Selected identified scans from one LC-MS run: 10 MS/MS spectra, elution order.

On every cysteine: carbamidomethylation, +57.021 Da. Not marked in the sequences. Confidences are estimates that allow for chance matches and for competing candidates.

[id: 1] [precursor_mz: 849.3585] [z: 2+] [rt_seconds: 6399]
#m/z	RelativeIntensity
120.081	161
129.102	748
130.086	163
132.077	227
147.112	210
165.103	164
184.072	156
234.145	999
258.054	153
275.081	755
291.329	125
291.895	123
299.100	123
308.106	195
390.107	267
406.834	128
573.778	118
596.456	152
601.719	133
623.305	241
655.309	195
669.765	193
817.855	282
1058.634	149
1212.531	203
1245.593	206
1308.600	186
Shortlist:
1. NCDPTGHLCM(+15.99)YVSK (confidence 90%)
Fragment matches:
m/z 147.112: y1
m/z 234.145: y2
m/z 1308.600: y11
m/z 275.081: b2
m/z 390.107: b3
m/z 601.719: b10++
m/z 129.102: y1-H2O
m/z 130.086: y1-NH3
m/z 258.054: b2-NH3

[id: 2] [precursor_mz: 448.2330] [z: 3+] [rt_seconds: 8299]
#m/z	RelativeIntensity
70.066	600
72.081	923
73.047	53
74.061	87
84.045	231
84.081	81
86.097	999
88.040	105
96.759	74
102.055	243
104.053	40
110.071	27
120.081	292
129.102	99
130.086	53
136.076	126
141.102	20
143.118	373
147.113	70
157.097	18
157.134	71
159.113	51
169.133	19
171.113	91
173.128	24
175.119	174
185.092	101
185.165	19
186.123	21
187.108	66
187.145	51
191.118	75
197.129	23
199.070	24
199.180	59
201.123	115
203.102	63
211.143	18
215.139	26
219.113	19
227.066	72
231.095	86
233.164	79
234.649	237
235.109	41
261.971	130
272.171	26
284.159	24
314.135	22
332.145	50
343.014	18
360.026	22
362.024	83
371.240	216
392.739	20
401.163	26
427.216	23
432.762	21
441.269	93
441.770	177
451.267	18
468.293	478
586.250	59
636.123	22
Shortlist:
1. TETLSVEDPPVR (confidence 90%)
Fragment matches:
m/z 175.119: y1
m/z 371.240: y3
m/z 186.123: y3++
m/z 468.293: y4
m/z 234.649: y4++
m/z 231.095: b2
m/z 332.145: b3
m/z 451.267: y4-NH3
m/z 314.135: b3-H2O
m/z 427.216: b4-H2O
m/z 74.061: a1
m/z 203.102: a2
m/z 159.113: int. SV-CO
m/z 169.133: int. PV-CO
m/z 173.128: int. LS-CO
m/z 187.108: int. SV
m/z 187.145: int. TL-CO
m/z 197.129: int. PV
m/z 201.123: int. LS
m/z 215.139: int. TL
m/z 70.066: P immonium
m/z 72.081: V immonium
m/z 84.045: E-H2O immonium
m/z 86.097: L/I immonium
m/z 88.040: D immonium
m/z 102.055: E immonium

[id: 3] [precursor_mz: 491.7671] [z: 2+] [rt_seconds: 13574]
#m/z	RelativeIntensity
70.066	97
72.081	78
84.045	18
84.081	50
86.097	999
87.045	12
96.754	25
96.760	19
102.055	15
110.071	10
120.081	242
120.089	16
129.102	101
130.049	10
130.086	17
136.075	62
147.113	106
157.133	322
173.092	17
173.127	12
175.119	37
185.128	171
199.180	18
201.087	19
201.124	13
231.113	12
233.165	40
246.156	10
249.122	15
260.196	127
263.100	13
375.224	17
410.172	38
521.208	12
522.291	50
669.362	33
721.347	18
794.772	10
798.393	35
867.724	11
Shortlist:
1. LAEFFDIK (confidence 99%)
Fragment matches:
m/z 147.113: y1
m/z 260.196: y2
m/z 375.224: y3
m/z 522.291: y4
m/z 669.362: y5
m/z 185.128: b2
m/z 129.102: y1-H2O
m/z 130.086: y1-NH3
m/z 157.133: a2
m/z 173.092: int. AE-CO
m/z 201.087: int. AE
m/z 263.100: int. FD
m/z 410.172: int. FFD
m/z 84.045: E-H2O immonium
m/z 84.081: K-NH3 immonium
m/z 86.097: L/I immonium
m/z 102.055: E immonium
m/z 120.081: F immonium

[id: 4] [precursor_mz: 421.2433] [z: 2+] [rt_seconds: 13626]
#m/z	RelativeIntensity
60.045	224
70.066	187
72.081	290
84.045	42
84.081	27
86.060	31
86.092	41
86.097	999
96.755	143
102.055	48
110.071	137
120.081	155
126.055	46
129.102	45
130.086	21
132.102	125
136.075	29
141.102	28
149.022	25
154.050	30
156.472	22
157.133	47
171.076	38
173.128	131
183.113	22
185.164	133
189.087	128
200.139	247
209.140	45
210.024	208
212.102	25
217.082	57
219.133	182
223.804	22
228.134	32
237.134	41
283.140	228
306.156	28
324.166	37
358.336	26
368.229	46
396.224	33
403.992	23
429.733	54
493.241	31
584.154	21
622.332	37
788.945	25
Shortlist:
1. NIPNAISI (confidence 90%)
Fragment matches:
m/z 132.102: y1
m/z 219.133: y2
m/z 228.134: b2
m/z 493.241: b5-NH3
m/z 200.139: a2
m/z 283.140: int. PNA
m/z 396.224: int. IPNA
m/z 60.045: S immonium
m/z 70.066: P immonium
m/z 86.097: L/I immonium

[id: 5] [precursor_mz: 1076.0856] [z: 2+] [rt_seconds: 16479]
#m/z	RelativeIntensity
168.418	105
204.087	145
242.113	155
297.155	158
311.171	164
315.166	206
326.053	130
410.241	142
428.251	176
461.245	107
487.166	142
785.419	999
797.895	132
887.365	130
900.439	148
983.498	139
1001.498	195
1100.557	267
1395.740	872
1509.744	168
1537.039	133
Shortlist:
1. LNSILTNPVVVTDPNLGEAGK (confidence 90%)
Fragment matches:
m/z 785.419: y8
m/z 900.439: y9
m/z 1001.498: y10
m/z 1100.557: y11
m/z 1395.740: y14
m/z 315.166: b3
m/z 428.251: b4
m/z 983.498: y10-H2O
m/z 297.155: b3-H2O
m/z 410.241: b4-H2O
m/z 311.171: int. NPV

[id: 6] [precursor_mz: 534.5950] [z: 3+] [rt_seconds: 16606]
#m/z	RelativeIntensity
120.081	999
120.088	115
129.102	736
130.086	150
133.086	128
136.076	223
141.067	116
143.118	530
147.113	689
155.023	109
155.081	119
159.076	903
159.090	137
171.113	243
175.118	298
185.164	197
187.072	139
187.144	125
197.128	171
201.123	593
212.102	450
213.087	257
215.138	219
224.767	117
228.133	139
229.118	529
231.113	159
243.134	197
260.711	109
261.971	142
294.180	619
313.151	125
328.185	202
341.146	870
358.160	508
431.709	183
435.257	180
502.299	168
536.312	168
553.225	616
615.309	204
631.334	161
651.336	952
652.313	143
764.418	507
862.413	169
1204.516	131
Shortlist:
1. DAPNEPDVLDIEFK (confidence 90%)
Fragment matches:
m/z 147.113: y1
m/z 294.180: y2
m/z 536.312: y4
m/z 651.336: y5
m/z 764.418: y6
m/z 187.072: b2
m/z 129.102: y1-H2O
m/z 130.086: y1-NH3
m/z 159.076: a2
m/z 328.185: int. DVL
m/z 341.146: int. PNE
m/z 358.160: int. DIE
m/z 553.225: int. PNEPD
m/z 120.081: F immonium

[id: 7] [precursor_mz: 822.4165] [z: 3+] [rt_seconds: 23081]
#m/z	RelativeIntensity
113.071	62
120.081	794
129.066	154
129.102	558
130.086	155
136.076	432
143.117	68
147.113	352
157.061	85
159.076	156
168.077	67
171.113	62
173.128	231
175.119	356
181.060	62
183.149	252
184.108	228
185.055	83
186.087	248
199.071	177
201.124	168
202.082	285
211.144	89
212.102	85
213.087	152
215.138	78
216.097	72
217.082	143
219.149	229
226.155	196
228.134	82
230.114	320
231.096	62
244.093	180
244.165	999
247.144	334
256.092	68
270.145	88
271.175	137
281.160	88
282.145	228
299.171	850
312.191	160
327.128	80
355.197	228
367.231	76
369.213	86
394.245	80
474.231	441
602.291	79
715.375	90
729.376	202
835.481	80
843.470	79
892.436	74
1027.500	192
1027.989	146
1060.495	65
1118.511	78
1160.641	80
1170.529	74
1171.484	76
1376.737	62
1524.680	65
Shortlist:
1. QGLLPLTFANSSDYDKIQPSDR (confidence 90%)
Fragment matches:
m/z 175.119: y1
m/z 474.231: y4
m/z 602.291: y5
m/z 715.375: y6
m/z 843.470: y7
m/z 1524.680: y13
m/z 1027.500: y18++
m/z 186.087: b2
m/z 299.171: b3
m/z 168.077: b2-H2O
m/z 281.160: b3-H2O
m/z 282.145: b3-NH3
m/z 394.245: b4-H2O
m/z 271.175: a3
m/z 312.191: int. PLT
m/z 120.081: F immonium
m/z 136.076: Y immonium

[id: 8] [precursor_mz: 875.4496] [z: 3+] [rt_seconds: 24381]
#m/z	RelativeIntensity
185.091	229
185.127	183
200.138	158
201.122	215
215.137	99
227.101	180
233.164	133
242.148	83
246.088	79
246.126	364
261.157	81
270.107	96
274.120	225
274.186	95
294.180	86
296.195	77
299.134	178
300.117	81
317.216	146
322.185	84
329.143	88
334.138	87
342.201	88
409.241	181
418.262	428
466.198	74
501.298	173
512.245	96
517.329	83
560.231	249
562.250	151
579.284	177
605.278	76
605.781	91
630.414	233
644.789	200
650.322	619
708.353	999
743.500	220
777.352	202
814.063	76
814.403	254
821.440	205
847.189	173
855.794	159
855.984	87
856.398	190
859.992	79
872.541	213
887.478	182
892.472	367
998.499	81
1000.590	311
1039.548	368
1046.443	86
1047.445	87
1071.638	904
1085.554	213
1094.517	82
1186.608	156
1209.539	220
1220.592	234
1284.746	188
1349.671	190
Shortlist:
1. AIPSNFEENLDKNLFALPSDYVK (confidence 90%)
Fragment matches:
m/z 409.241: y3
m/z 708.353: y6
m/z 821.440: y7
m/z 892.472: y8
m/z 1039.548: y9
m/z 1220.592: y21++
m/z 814.063: y21+++
m/z 185.127: b2
m/z 998.499: b18-H2O++
m/z 299.134: int. PSN
m/z 300.117: int. PSD
m/z 562.250: int. PSDYV

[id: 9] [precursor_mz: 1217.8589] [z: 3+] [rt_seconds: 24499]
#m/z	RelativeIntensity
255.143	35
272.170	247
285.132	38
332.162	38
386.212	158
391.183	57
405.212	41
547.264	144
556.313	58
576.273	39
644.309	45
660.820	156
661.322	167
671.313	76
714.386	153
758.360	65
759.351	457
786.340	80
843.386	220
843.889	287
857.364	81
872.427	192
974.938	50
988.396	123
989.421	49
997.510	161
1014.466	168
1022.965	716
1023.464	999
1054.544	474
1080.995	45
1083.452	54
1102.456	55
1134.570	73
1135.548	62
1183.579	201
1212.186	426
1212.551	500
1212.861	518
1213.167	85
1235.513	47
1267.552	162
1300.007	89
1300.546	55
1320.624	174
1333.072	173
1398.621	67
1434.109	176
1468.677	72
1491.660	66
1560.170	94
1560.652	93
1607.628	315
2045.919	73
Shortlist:
1. EKFEHDAMMTGNTDPFDMSFHEGPWGTAVNPR (confidence 90%)
Fragment matches:
m/z 272.170: y2
m/z 386.212: y3
m/z 556.313: y5
m/z 714.386: y7
m/z 997.510: y9
m/z 1054.544: y10
m/z 1183.579: y11
m/z 1320.624: y12
m/z 660.820: y12++
m/z 843.386: y15++
m/z 1022.965: y18++
m/z 405.212: b3
m/z 671.313: b5
m/z 786.340: b6
m/z 857.364: b7
m/z 988.396: b8
m/z 1607.628: b14
m/z 255.143: y2-NH3
m/z 1014.466: y18-NH3++
m/z 1212.186: p-NH3+++
m/z 285.132: int. FH
m/z 661.322: y12++ 13C
m/z 843.889: y15++ 13C
m/z 1023.464: y18++ 13C

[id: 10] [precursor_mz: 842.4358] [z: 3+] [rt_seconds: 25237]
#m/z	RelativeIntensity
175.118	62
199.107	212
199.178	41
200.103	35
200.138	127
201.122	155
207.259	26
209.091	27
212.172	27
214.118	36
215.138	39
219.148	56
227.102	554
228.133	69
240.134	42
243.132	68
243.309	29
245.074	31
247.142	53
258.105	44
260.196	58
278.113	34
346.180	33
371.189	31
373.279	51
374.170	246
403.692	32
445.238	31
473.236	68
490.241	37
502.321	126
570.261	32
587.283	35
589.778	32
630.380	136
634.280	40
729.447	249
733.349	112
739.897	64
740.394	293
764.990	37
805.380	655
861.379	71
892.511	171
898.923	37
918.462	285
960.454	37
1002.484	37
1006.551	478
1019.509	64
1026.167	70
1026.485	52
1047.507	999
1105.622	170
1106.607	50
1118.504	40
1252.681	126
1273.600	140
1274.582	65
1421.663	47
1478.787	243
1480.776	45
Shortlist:
1. FRGELSDIEPEFVNYVQELLK (confidence 99%)
Fragment matches:
m/z 260.196: y2
m/z 373.279: y3
m/z 502.321: y4
m/z 630.380: y5
m/z 729.447: y6
m/z 892.511: y7
m/z 1006.551: y8
m/z 1105.622: y9
m/z 1252.681: y10
m/z 1478.787: y12
m/z 739.897: y12++
m/z 490.241: b4
m/z 805.380: b7
m/z 918.462: b8
m/z 1047.507: b9
m/z 1273.600: b11
m/z 898.923: b15++
m/z 1019.509: a9
m/z 199.107: int. EP-CO
m/z 200.138: int. VQ-CO
m/z 201.122: int. LS
m/z 209.091: int. EP-H2O
m/z 214.118: int. VN
m/z 215.138: int. EL-CO
m/z 219.148: int. FV-CO
m/z 227.102: int. EP
m/z 228.133: int. VQ
m/z 243.132: int. EL
m/z 247.142: int. FV
m/z 258.105: int. QE
m/z 278.113: int. NY
m/z 371.189: int. QEL
m/z 374.170: int. PEF
m/z 473.236: int. PEFV
m/z 587.283: int. PEFVN

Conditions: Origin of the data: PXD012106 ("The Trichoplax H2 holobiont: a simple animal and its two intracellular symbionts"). Source organism: Trichoplax sp. H2. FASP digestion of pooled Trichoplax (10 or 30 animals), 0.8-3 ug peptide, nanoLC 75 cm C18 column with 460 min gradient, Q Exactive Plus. Sample details: material: whole animals. The proteins were cleaved with trypsin. The spectra were recorded with HCD fragmentation.